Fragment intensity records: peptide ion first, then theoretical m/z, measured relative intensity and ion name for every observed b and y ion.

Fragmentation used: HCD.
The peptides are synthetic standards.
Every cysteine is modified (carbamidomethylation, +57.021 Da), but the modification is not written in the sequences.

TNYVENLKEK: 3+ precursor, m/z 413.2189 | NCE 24
147.113 = 7 [y1+], 202.629 = 1 [y3++], 216.098 = 41 [b2+], 259.171 = 1 [y4++]
276.155 = 6 [y2+], 316.192 = 4 [y5++], 379.161 = 5 [b3+], 380.714 = 30 [y6++]
404.250 = 10 [y3+], 430.248 = 45 [y7++], 478.230 = 1 [b4+], 511.779 = 100 [y8++]
517.334 = 6 [y4+], 568.801 = 29 [y9++], 631.377 = 17 [y5+], 760.420 = 52 [y6+]
859.488 = 17 [y7+], 1022.552 = 1 [y8+]

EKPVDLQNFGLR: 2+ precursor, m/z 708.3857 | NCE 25
175.119 = 2 [y1+], 258.145 = 4 [b2+], 288.203 = 1 [y2+], 345.224 = 3 [y3+]
355.198 = 1 [b3+], 454.266 = 3 [b4+], 492.293 = 2 [y4+], 536.277 = 1 [b9++]
569.293 = 3 [b5+], 579.817 = 100 [y10++], 606.336 = 6 [y5+], 643.864 = 8 [y11++]
682.377 = 1 [b6+], 734.394 = 9 [y6+], 810.436 = 1 [b7+], 847.478 = 11 [y7+]
924.479 = 1 [b8+], 962.505 = 17 [y8+], 1061.574 = 5 [y9+], 1071.547 = 1 [b9+]
1128.568 = 1 [b10+], 1158.627 = 65 [y10+], 1241.652 = 1 [b11+]

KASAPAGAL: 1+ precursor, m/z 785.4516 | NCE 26
200.139 = 2 [b2+], 358.208 = 26 [b4+], 428.250 = 100 [y5+], 499.287 = 16 [y6+]
526.298 = 15 [b6+], 583.320 = 12 [b7+], 586.320 = 8 [y7+], 654.357 = 43 [b8+]
657.357 = 4 [y8+]

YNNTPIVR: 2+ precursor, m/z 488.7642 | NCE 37
175.119 = 39 [y1+], 242.666 = 7 [y4++], 274.187 = 16 [y2+], 278.114 = 31 [b2+]
293.190 = 1 [y5++], 387.271 = 10 [y3+], 392.156 = 4 [b3+], 484.324 = 100 [y4+]
493.204 = 1 [b4+], 585.372 = 20 [y5+], 699.415 = 48 [y6+], 813.458 = 24 [y7+]

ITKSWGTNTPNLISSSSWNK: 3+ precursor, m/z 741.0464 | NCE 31
131.081 = 1 [y2++], 147.113 = 5 [y1+], 215.139 = 10 [b2+], 261.156 = 16 [y2+]
343.234 = 2 [b3+], 430.266 = 4 [b4+], 444.732 = 2 [b8++], 447.235 = 10 [y3+]
454.727 = 1 [y8++], 495.256 = 5 [b9++], 534.267 = 10 [y4+], 543.783 = 1 [b10++]
600.804 = 10 [b11++], 616.345 = 5 [b5+], 616.817 = 17 [y11++], 621.299 = 13 [y5+]
657.346 = 8 [b12++], 667.341 = 3 [y12++], 673.367 = 2 [b6+], 708.331 = 25 [y6+]
774.414 = 4 [b7+], 795.363 = 100 [y7+], 888.457 = 6 [b8+], 908.447 = 42 [y8+]
989.505 = 10 [b9+], 1004.000 = 1 [y18++], 1021.531 = 11 [y9+], 1054.524 = 2 [y19++]
1135.574 = 7 [y10+], 1200.601 = 7 [b11+], 1232.627 = 17 [y11+], 1313.685 = 4 [b12+]

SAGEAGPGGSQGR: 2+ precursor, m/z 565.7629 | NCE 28
159.076 = 3 [b2+], 175.119 = 2 [y1+], 216.098 = 26 [b3+], 232.140 = 1 [y2+]
329.667 = 5 [y7++], 345.140 = 2 [b4+], 358.178 = 2 [y8++], 393.696 = 1 [y9++]
416.178 = 1 [b5+], 458.218 = 100 [y10++], 486.728 = 5 [y11++], 658.327 = 13 [y7+]
715.348 = 17 [y8+], 786.385 = 12 [y9+], 915.428 = 30 [y10+], 972.449 = 2 [y11+]

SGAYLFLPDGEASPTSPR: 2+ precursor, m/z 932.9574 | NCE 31
145.061 = 1 [b2+], 175.119 = 1 [y1+], 216.098 = 6 [b3+], 272.172 = 3 [y2+]
359.204 = 1 [y3+], 379.161 = 9 [b4+], 492.245 = 10 [b5+], 557.304 = 5 [y5+]
613.804 = 2 [y12++], 639.314 = 14 [b6+], 644.336 = 3 [y6+], 715.373 = 5 [y7+]
752.398 = 4 [b7+], 844.416 = 1 [y8+], 901.437 = 18 [y9+], 1016.464 = 3 [y10+]
1113.517 = 100 [y11+], 1150.542 = 1 [b11+], 1226.601 = 21 [y12+], 1373.670 = 18 [y13+]
1486.754 = 3 [y14+]

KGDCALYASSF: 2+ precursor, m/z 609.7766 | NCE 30
166.086 = 100 [y1+], 186.124 = 1 [b2+], 253.118 = 92 [y2+], 301.151 = 4 [b3+]
323.155 = 5 [b6++], 340.150 = 15 [y3+], 404.687 = 11 [b7++], 411.187 = 4 [y4+]
440.205 = 8 [b8++], 461.181 = 2 [b4+], 483.721 = 3 [b9++], 532.218 = 14 [b5+]
574.251 = 5 [y5+], 645.302 = 77 [b6+], 687.335 = 2 [y6+], 808.366 = 66 [b7+]
879.403 = 65 [b8+], 966.435 = 39 [b9+], 1053.467 = 21 [b10+]

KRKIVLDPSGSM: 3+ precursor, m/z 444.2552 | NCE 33
150.058 = 100 [y1+], 237.090 = 22 [y2+], 263.695 = 1 [b4++], 285.203 = 2 [b2+]
294.112 = 1 [y3+], 313.229 = 7 [b5++], 369.771 = 8 [b6++], 413.298 = 5 [b3+]
427.285 = 38 [b7++], 475.811 = 6 [b8++], 478.197 = 1 [y5+], 519.327 = 11 [b9++]
526.382 = 3 [b4+], 547.838 = 37 [b10++], 591.354 = 34 [b11++], 625.451 = 5 [b5+]
738.535 = 6 [b6+], 853.562 = 24 [b7+]

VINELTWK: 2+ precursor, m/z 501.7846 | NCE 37
147.113 = 32 [y1+], 213.160 = 33 [b2+], 327.203 = 5 [b3+], 333.192 = 100 [y2+]
434.240 = 80 [y3+], 452.250 = 1 [y7++], 456.245 = 2 [b4+], 547.324 = 37 [y4+]
676.366 = 20 [y5+], 790.409 = 94 [y6+], 903.493 = 23 [y7+]

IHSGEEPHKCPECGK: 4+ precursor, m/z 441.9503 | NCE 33
147.113 = 20 [y1+], 204.134 = 23 [y2+], 251.150 = 76 [b2+], 295.634 = 18 [y5++]
338.182 = 12 [b3+], 339.153 = 9 [y8+++], 364.165 = 62 [y3+], 371.504 = 56 [y9+++]
439.697 = 15 [y7++], 476.540 = 6 [y12+++], 493.208 = 18 [y4+], 505.550 = 17 [y13+++]
508.226 = 73 [y8++], 524.246 = 21 [b5+], 551.237 = 19 [y14+++], 556.752 = 100 [y9++]
590.260 = 52 [y5+], 621.274 = 13 [y10++], 653.289 = 16 [b6+], 685.795 = 18 [y11++]
714.306 = 29 [y12++], 750.291 = 41 [y6+], 757.822 = 11 [y13++], 878.386 = 31 [y7+]

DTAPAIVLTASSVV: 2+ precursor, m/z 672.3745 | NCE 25
118.086 = 44 [y1+], 217.082 = 38 [b2+], 217.155 = 65 [y2+], 288.119 = 43 [b3+]
391.219 = 21 [y4+], 456.209 = 40 [b5+], 462.256 = 24 [y5+], 563.304 = 48 [y6+]
569.293 = 100 [b6+], 668.361 = 74 [b7+], 676.388 = 58 [y7+], 775.456 = 22 [y8+]
781.445 = 25 [b8+], 882.493 = 27 [b9+], 953.530 = 45 [b10+], 1056.630 = 32 [y11+]